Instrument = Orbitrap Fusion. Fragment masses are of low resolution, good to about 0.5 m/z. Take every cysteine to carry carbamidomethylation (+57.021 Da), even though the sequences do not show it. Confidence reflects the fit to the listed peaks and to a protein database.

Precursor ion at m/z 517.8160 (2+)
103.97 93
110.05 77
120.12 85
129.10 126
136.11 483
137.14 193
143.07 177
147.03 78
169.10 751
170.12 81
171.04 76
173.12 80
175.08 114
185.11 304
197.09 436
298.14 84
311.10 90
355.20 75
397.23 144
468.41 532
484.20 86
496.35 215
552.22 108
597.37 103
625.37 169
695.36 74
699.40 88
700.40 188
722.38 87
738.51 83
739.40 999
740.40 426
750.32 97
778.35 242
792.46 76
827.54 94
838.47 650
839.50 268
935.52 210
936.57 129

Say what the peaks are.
[(739.40, "y6"), (169.10, "a2"), (838.47, "y7"), (468.41, "y8^2"), (197.09, "b2"), (740.40, "y6+i"), (185.11, "y1"), (839.50, "y7+i"), (496.35, "y4"), (935.52, "y8"), (625.37, "y5"), (397.23, "y3"), (936.57, "y8+i"), (722.38, "y6-NH3"), (298.14, "y2")]

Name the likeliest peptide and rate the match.
VPVNEVVIR[Label:13C(6)15N(4)], 0.99

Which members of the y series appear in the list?
y1, y2, y3, y4, y5, y6, y7 and y8.